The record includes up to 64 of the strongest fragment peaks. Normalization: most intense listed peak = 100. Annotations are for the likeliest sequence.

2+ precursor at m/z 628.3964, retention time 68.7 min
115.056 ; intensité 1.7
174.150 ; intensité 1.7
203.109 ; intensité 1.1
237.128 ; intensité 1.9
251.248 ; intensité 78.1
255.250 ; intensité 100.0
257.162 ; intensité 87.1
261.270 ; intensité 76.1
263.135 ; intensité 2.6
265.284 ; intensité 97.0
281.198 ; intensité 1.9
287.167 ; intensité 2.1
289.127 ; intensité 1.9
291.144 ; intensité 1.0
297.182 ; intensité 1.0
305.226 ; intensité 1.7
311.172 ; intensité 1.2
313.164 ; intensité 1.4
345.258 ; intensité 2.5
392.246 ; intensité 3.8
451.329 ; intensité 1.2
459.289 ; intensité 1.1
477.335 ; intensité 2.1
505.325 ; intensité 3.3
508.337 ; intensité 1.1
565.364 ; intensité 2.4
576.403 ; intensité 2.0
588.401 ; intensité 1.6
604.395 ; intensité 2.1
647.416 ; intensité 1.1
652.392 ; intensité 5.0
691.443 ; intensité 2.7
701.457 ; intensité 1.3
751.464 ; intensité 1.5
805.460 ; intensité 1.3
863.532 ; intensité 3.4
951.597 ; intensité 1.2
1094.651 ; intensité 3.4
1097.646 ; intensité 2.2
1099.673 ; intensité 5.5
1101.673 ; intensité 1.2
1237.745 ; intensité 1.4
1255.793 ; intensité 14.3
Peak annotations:
mz,ion
508.34,y2+ +GK(tmtpro)
565.36,y3+ +G
652.39,y4+ +S
751.46,y5+ +V
392.25,b1+ +(tmtpro)-S
505.33,b2+ +L
604.40,b3+ +V
691.44,b4+ +S
805.46,b6+ +GG
477.34,a2+
576.40,a3+
Rank 1: (tmtpro)-SLVSGGK(tmtpro) (probable, 90%)
Error: -0.8 ppm
Explained intensity: 5%
Bonds covered: 6 of 6
Protein: Proteasome activator complex subunit 4 (Psme4, A0A9J7F085)
Protein positions: 488-494
Taxon: Cricetulus griseus
Measured neutral mass: 1254.778 Da
Order not fixed by the main ion series: none

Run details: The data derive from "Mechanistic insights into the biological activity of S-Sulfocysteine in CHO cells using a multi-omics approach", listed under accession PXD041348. The sample was obtained from Cricetulus griseus. Sample details: run type: fraction series; strain: CHO-K1 GS; material: cells; extract: tryptic peptides, high pH reversed-phase fraction; fraction: fraction 4. The digesting enzyme was trypsin. Measured on timsTOF Pro.